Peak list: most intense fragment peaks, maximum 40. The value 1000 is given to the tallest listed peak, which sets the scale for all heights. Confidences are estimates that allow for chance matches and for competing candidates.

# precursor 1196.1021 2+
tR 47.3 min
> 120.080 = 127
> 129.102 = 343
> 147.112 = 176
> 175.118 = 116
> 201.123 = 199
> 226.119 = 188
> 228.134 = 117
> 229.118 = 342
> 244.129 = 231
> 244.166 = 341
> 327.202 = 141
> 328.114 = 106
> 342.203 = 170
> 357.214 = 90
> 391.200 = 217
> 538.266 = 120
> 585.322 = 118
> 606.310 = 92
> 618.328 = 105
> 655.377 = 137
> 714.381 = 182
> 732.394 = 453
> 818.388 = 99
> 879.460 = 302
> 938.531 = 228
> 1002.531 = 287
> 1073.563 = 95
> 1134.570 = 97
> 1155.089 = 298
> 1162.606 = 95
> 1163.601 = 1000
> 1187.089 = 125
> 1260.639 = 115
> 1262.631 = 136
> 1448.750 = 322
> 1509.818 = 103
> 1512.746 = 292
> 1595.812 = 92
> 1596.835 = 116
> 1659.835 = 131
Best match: DLIDKFFPNNNAPSVTGAVM[Oxidation]PK 0.99
Mods: oxidation on M20 | Elemental formula: C107H167N27O33S | Monoisotopic mass: 2390.1940 Da | Mass error: -1.8 ppm | Share of listed intensity explained: 67% | Bonds covered: 11 of 21 | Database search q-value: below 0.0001
Annotation: imm. F 120.08; y1-H2O 129.10; y1 147.11; a2 201.12; int(GAV) 228.13; b2 229.12; int(DK) 244.13; y2 244.17; y3-CH4SO 327.20; b3 342.20; int(IDK) 357.21; y3 391.20; int(DKFF) 538.27; b5 585.32; y6 618.33; y7-CH4SO 655.38; b6-H2O 714.38; b6 732.39; b7 879.46; y10-CH4SO 938.53; y10 1002.53; y11 1073.56; parent-H2O++ 1187.09; y15-CH4SO 1448.75; y15 1512.75; y16-CH4SO 1595.81

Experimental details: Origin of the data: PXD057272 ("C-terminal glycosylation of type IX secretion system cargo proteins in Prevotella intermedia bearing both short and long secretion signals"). The sample is from Prevotella intermedia ATCC 25611 = DSM 20706. Recorded for this sample: strain: ATCC 25611; medium: brain-heart infusion and tryptic soy broth with hemin, vitamin K and cysteine; time: 24 h growth. Digest: trypsin. Recorded on Orbitrap Fusion Lumos.